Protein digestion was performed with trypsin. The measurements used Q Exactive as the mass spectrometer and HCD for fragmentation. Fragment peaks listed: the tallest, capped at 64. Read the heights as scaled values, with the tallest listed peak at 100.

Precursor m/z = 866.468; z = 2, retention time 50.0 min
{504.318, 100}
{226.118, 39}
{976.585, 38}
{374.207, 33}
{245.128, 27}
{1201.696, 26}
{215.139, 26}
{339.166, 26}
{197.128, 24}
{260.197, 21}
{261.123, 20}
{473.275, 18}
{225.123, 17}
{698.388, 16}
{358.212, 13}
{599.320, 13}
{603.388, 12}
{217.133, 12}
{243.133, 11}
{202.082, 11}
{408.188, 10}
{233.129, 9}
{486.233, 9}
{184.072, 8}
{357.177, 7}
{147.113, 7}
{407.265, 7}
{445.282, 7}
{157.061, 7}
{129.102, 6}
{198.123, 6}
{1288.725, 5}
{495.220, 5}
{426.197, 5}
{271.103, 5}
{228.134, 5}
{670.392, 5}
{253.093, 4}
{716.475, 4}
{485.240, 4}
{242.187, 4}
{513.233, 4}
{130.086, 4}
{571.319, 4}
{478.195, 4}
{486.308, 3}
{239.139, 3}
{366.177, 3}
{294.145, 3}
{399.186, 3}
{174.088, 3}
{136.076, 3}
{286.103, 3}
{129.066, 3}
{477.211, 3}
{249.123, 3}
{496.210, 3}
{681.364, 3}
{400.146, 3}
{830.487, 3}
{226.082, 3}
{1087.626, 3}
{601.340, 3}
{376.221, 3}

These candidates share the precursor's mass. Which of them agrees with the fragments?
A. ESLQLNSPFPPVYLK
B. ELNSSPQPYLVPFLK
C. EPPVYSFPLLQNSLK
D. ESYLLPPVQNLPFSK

Answer: B, ELNSSPQPYLVPFLK. Count of matched b and y ions: 3 for A, 11 for B, 2 for C and 1 for D.

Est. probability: 0.99
Peak labels: 129.102 y1-H2O, 130.086 y1-NH3, 136.076 imm. Y, 147.113 y1, 174.088 int(NS-CO), 184.072 int(NS-H2O), 197.128 int(VP), 198.123 int(PQ-CO), 202.082 int(NS), 215.139 a2, 217.133 int(PF-CO), 225.123 b2-H2O, 226.118 int(PQ), 228.134 int(LN), 233.129 int(PY-CO), 242.187 y2-H2O, 243.133 b2, 245.128 int(PF), 260.197 y2, 261.123 int(PY), 339.166 b3-H2O, 357.177 b3, 358.212 int(PFL), 374.207 int(PYL), 376.221 int(YLV), 407.265 y3, 426.197 b4-H2O, 473.275 int(PYLV), 486.233 int(PQPY), 486.308 y4-H2O, 504.318 y4, 513.233 b5-H2O, 599.320 int(PQPYL), 603.388 y5, 698.388 int(PQPYLV), 716.475 y6, 976.585 y8, 1087.626 y9-NH3, 1201.696 y10, 1288.725 y11